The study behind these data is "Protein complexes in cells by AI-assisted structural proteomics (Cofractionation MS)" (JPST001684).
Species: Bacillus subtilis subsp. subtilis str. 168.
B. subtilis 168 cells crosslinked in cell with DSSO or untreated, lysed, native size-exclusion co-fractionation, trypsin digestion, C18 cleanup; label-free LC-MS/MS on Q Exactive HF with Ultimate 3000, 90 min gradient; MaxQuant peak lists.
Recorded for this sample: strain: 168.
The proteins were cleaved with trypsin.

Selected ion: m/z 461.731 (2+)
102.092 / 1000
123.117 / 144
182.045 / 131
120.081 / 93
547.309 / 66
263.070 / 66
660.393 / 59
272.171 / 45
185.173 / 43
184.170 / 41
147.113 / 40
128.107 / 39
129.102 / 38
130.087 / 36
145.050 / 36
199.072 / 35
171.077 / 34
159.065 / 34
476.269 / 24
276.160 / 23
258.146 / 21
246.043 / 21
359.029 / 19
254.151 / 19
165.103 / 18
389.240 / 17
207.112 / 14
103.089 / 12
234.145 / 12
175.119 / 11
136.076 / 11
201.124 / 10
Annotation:
- y1-H2O, 129.10
- y1-NH3, 130.09
- y1, 147.11
- b2-CH4SO, 199.07
- y2-H2O, 258.15
- b2, 263.07
- y3, 389.24
- y4, 476.27
- y5, 547.31
- y6, 660.39
Potential peptides:
- DM(ox)IASLEK (almost certain)
Elemental formula: C38H67N9O15S
Intensity explained: 18%
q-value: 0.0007
Protein: Pyruvate kinase (pyk, P80885)
Location: 518-525
Species: Bacillus subtilis